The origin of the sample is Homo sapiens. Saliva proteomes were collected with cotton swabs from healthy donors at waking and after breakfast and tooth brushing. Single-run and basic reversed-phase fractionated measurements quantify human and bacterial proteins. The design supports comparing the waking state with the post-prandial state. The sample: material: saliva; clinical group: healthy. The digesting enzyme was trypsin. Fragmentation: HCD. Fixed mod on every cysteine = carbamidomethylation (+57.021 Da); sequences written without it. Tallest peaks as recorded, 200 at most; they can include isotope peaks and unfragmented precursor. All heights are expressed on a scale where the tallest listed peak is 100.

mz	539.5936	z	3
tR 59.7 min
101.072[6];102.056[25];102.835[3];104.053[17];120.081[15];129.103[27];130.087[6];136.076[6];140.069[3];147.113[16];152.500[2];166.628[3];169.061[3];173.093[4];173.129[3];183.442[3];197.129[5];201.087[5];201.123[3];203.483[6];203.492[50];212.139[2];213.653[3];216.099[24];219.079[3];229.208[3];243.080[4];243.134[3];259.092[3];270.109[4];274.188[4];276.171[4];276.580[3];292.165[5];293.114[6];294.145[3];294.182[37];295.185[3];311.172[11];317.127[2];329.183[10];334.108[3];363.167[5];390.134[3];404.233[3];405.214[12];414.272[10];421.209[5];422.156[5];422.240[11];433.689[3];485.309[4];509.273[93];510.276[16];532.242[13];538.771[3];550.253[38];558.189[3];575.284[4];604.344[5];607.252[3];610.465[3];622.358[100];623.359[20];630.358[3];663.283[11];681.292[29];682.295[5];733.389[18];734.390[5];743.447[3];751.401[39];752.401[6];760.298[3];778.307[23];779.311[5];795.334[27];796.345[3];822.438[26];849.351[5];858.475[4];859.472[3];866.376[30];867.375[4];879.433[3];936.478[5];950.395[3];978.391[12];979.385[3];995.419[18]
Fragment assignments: 147.113 y1 +K, 294.182 y2 +F, 422.240 y3 +Q, 509.273 y4 +S, 622.358 y5 +I, 751.401 y6 +E, 822.438 y7 +A, 936.478 y8 +N, 292.165 b2 +KY, 421.209 b3 +E, 550.253 b4 +E, 681.292 b5 +M, 795.334 b6 +N, 866.376 b7 +A, 433.689 b7++, 995.419 b8 +E, 129.103 y1-H2O, 130.087 y1-NH3, 276.171 y2-H2O, 404.233 y3-H2O, 405.214 y3-NH3, 604.344 y5-H2O, 733.389 y6-H2O, 532.242 b4-H2O, 663.283 b5-H2O, 778.307 b6-NH3, 849.351 b7-NH3, 978.391 b8-NH3, 173.093 AE-CO internal, 173.129 IS-CO internal, 201.087 AE internal, 201.123 IS internal, 216.099 SQ internal, 243.134 EI internal, 259.092 EE internal, 293.114 YE internal, 311.172 ISQ-H2O internal, 317.127 MNA internal, 329.183 ISQ internal, 363.167 SQF internal, 390.134 EEM internal, 422.156 YEE internal, 101.072 immonium Q, 102.056 immonium E, 104.053 immonium M, 120.081 immonium F, 136.076 immonium Y, 295.185 y2 isotope, 510.276 y4 isotope, 623.359 y5 isotope, 682.295 b5 isotope, 734.390 y6-H2O isotope, 752.401 y6 isotope, 779.311 b6-NH3 isotope, 867.375 b7 isotope
Plausible peptides:
1. KYEEMNAEISQFK (high)
Modifications: none
Molecular formula: C71H109N17O24S
Calculated monoisotopic mass: 1615.7552 Da
Error: +2.3 ppm
Protein match: Guanylate-binding protein 6 (GBP6, Q6ZN66)